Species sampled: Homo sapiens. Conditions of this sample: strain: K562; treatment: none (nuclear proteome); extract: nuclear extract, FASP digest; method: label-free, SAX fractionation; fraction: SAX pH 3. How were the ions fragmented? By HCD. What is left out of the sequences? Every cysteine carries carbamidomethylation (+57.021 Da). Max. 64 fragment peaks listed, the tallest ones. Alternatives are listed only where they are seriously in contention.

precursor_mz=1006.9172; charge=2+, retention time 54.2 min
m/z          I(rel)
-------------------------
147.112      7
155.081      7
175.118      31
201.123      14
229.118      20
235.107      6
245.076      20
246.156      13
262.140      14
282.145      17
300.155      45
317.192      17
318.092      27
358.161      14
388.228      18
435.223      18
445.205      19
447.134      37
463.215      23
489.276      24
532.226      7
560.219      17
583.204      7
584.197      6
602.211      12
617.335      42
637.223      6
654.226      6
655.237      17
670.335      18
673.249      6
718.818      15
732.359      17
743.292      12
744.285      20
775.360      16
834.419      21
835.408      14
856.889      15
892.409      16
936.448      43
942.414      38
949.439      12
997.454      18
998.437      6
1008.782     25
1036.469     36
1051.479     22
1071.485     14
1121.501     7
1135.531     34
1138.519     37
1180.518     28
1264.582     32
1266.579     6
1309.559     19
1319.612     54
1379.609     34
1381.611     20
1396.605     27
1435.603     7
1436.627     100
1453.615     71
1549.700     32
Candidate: SDDELGSEEDGFDGATAAAR
Confidence: secure
PTMs: none
Mass error: -2.2 ppm
Intensity explained: 39%
Backbone bonds with an ion: 15 of 19
Interpreted peaks: 175.118 = y1, 246.156 = y2, 282.145 = internal ELG-H2O, 300.155 = internal ELG, 317.192 = y3, 318.092 = b3, 358.161 = internal DEL, 388.228 = y4, 447.134 = b4, 489.276 = y5, 532.226 = a5, 560.219 = b5, 617.335 = y7, 732.359 = y8, 936.448 = y10, 1051.479 = y11, 1180.518 = y12, 1309.559 = y13, 1396.605 = y14, 1435.603 = y15-H2O, 1453.615 = y15